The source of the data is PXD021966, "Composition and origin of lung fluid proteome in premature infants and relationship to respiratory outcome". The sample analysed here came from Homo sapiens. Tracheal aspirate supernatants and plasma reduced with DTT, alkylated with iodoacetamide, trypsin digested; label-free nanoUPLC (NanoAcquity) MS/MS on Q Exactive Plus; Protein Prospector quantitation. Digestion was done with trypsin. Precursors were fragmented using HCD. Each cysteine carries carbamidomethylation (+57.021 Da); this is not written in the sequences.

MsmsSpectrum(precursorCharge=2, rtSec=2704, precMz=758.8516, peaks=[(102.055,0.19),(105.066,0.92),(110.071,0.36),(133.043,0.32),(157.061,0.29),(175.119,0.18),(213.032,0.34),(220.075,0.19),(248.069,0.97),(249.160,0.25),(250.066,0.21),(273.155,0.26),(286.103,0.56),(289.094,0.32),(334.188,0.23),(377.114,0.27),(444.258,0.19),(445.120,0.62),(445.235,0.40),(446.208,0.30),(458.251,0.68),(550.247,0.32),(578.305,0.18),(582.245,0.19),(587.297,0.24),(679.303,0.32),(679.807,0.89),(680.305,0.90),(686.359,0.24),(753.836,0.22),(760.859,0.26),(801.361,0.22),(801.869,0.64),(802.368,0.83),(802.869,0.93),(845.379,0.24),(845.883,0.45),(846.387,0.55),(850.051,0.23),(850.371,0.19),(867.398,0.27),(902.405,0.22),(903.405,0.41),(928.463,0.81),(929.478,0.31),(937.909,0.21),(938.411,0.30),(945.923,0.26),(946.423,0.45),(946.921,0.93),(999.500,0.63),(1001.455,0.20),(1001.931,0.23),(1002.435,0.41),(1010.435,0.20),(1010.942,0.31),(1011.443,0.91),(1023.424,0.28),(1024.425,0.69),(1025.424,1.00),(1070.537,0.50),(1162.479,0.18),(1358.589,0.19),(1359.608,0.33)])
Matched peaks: 102.055 [immonium E], 133.043 [immonium C(cam)], 175.119 [y1], 458.251 [y3], 587.297 [y4], 686.359 [y5], 928.463 [y8], 999.500 [y9], 1070.537 [y10]
Hits:
* SACQAAGGQVEPWR (near certain, 99%)
PTMs: only the fixed ones; Formula: C63H97N21O21S; Calculated mass: 1515.6889 Da; Error: -0.1 ppm; Share of listed intensity explained: 14%; Stretches of unproven order: S1-Q4, G7-Q9, P12-W13